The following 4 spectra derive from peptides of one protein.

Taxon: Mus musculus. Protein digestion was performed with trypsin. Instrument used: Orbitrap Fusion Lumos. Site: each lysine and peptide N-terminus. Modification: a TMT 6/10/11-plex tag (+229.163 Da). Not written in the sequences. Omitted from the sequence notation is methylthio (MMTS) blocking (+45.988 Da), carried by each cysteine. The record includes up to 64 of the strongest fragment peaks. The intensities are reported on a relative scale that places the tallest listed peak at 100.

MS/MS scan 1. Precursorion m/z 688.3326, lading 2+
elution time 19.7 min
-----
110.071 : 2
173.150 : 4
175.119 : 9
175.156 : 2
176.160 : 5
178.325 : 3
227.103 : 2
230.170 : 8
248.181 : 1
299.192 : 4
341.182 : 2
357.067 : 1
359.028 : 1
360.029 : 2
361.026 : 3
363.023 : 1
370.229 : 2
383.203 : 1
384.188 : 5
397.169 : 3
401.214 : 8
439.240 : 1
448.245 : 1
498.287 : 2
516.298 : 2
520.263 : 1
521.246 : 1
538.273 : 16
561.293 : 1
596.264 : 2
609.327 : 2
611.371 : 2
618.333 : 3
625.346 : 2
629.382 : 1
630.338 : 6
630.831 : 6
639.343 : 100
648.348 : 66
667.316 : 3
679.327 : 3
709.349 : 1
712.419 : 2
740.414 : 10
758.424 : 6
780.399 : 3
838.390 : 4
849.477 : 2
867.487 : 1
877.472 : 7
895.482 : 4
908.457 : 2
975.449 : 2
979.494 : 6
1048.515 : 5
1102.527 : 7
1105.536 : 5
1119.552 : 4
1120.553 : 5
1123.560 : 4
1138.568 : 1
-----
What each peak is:
- y1, 175.119
- y3, 401.214
- y4, 538.273
- y5, 667.316
- y6, 780.399
- y7, 908.457
- y8, 979.494
- b1, 397.169
- b3, 596.264
- b4, 709.349
- b5, 838.390
- b6, 975.449
- y3-18, 383.203
- y3-17, 384.188
- y4-18, 520.263
- y4-17, 521.246
- b2-98, 370.229
- b3-98, 498.287
- b4-98, 611.371
- b5-98, 740.414
- b6-98, 877.472
- b6-98^2+, 439.240
- precursor-98^2+, 639.343
- precursor-18^2+, 679.327
- int(PE), 227.103
- H immonium, 110.071
- cleaved tag, 230.170
Candidate peptides: {"S[Phospho]AQLEHPER": 0.99}

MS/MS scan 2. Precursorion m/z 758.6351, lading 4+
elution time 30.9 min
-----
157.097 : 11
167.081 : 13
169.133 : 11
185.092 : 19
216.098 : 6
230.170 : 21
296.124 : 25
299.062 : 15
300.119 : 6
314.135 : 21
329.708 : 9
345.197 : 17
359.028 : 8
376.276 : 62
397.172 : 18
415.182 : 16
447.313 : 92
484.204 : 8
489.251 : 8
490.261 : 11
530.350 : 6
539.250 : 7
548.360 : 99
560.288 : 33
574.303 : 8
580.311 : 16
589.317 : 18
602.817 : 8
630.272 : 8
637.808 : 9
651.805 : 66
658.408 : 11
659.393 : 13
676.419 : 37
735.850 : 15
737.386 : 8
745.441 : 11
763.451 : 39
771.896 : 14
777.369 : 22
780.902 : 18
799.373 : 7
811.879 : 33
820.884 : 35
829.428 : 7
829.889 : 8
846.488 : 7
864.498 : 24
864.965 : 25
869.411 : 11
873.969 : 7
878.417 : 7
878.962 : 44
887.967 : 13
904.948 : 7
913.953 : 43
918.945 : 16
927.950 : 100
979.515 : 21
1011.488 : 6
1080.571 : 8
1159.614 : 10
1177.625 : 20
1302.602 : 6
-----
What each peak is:
- y1, 376.276
- y2, 447.313
- y3, 548.360
- y4, 676.419
- y5, 763.451
- y6, 864.498
- y8, 1080.571
- y9, 1177.625
- y9^2+, 589.317
- b1, 345.197
- b3, 489.251
- b4, 560.288
- b8^2+, 539.250
- b10, 1302.602
- b10^2+, 651.805
- b12^2+, 735.850
- b14^2+, 829.889
- b15^2+, 878.417
- b16^2+, 927.950
- y3-18, 530.350
- y4-18, 658.408
- y4-17, 659.393
- y4-18^2+, 329.708
- y5-18, 745.441
- y6-18, 846.488
- y9-18, 1159.614
- y9-18^2+, 580.311
- b8-98, 979.515
- b8-98^2+, 490.261
- b10-98^2+, 602.817
- b13-98^2+, 737.386
- b13-18^2+, 777.369
- b14-98^2+, 780.902
- b14-18^2+, 820.884
- b15-98^2+, 829.428
- b15-18^2+, 869.411
- b16-98^2+, 878.962
- b16-18^2+, 918.945
- b18-17^2+, 1011.488
- int(SP-28), 157.097
- int(SP-18), 167.081
- int(SP), 185.092
- int(SQ), 216.098
- int(PSE-18), 296.124
- int(PSE), 314.135
- int(PSET), 415.182
- int(PSETSQ), 630.272
- cleaved tag, 230.170
Candidate peptides: {"DGSAPPRS[Phospho]PQPATSPVPSETSQTAK": 0.99}

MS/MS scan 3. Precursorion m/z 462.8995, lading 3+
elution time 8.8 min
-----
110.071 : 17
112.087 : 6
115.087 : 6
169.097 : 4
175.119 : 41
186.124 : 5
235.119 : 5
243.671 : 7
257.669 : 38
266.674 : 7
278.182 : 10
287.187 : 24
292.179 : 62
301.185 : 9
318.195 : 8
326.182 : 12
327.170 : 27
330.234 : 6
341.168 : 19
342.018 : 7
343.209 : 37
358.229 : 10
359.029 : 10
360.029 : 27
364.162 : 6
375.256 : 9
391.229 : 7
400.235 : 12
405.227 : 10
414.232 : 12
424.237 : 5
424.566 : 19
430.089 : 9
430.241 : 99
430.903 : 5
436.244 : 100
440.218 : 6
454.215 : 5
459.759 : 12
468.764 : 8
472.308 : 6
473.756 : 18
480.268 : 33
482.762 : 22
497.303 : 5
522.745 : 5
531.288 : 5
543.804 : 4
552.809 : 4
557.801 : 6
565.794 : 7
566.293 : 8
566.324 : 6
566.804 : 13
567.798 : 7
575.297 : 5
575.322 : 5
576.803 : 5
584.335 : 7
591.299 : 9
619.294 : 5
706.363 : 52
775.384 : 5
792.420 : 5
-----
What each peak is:
- y1, 175.119
- y3, 343.209
- y4, 480.268
- y6, 706.363
- b2, 358.229
- b3^2+, 257.669
- b4^2+, 341.168
- b6^2+, 454.215
- b7^2+, 522.745
- y3-17, 326.182
- y5-18, 591.299
- y7-98, 775.384
- b3-17, 497.303
- b4-98^2+, 292.179
- b6-98^2+, 405.227
- b7-98^2+, 473.756
- b9-98^2+, 557.801
- a2, 330.234
- precursor-98^3+, 430.241
- int(PA), 169.097
- int(HP), 235.119
- int(PEH), 364.162
- H immonium, 110.071
- R-17 immonium, 112.087
Candidate peptides: {"GARS[Phospho]PEHPAR": 0.99}

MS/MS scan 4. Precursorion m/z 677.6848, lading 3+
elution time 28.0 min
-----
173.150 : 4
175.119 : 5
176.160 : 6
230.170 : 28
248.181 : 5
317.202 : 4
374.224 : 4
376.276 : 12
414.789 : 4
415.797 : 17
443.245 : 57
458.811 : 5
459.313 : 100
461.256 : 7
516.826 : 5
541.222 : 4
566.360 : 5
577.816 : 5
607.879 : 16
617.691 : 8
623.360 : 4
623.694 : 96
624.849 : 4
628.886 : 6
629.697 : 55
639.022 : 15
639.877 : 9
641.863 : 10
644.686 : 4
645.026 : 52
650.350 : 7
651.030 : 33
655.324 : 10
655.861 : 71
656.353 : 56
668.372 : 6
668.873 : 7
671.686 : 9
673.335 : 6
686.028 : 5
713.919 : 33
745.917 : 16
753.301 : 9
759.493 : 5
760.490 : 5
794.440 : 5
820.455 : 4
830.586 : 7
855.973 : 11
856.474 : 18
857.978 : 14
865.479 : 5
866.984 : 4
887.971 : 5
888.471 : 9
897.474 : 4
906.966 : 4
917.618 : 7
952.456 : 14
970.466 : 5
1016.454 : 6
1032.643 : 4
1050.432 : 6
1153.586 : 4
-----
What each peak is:
- y1, 376.276
- y3, 830.586
- y3^2+, 415.797
- y4, 917.618
- y4^2+, 459.313
- y5, 1032.643
- y5^2+, 516.826
- y6^2+, 566.360
- y7^2+, 639.877
- y9^2+, 745.917
- b1, 317.202
- b2, 374.224
- b3, 541.222
- b5, 753.301
- y7-64^2+, 607.879
- y9-64^2+, 713.919
- b3-98, 443.245
- b5-98, 655.324
- b8-98, 1016.454
- b8-64, 1050.432
- precursor-98^3+, 645.026
- precursor-64^3+, 656.353
- precursor-18^3+, 671.686
- cleaved tag, 230.170
Candidate peptides: {"SGS[Phospho]PDM[Oxidation]VDSPKK": 0.99}

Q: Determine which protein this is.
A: Unconventional myosin-XVIIIa (Myo18a, A0A4Y5WWJ7).